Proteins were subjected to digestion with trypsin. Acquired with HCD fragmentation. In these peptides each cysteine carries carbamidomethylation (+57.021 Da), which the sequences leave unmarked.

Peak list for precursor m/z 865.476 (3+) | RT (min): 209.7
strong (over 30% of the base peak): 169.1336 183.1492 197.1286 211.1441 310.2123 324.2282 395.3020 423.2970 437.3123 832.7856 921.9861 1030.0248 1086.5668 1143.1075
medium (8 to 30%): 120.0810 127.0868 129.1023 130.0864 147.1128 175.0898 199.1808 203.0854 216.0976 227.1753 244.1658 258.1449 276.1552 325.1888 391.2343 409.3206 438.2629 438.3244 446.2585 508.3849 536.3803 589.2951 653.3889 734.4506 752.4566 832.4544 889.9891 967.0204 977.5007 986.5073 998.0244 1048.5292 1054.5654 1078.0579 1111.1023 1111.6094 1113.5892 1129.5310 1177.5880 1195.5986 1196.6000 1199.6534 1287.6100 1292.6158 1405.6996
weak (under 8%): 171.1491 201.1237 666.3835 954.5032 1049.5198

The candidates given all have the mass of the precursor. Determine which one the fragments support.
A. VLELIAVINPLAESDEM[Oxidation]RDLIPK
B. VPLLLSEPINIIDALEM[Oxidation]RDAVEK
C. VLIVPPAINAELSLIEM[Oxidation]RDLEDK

Choice B, VPLLLSEPINIIDALEM[Oxidation]RDAVEK.

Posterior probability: 99%
Peak annotations:
y1	147.1128
y2	276.1552
y4	446.2585
y10	1177.5880
y10^2	589.2951
y11	1292.6158
y12	1405.6996
y16^2	921.9861
y17^2	986.5073
y18^2	1030.0248
y19^2	1086.5668
y20^2	1143.1075
y21^2	1199.6534
y22^3	832.4544
b2	197.1286
b3	310.2123
b4	423.2970
b5	536.3803
b7	752.4566
y1-18	129.1023
y1-17	130.0864
y2-18	258.1449
y10-64	1113.5892
y16-64^2	889.9891
y17-64^2	954.5032
y17-18^2	977.5007
y18-64^2	998.0244
y19-64^2	1054.5654
y19-17^2	1078.0579
y20-64^2	1111.1023
b7-18	734.4506
a2	169.1336
a4	395.3020
a5	508.3849
int. PL-28	183.1492
int. LL-28	199.1808
int. LS	201.1237
int. PL	211.1441
int. LL	227.1753
int. PLL	324.2282
int. PIN	325.1888
int. PLLL	437.3123
int. PLLLSE	653.3889
int. PINIID	666.3835
y22^3+i	832.7856
y20-64^2+i	1111.6094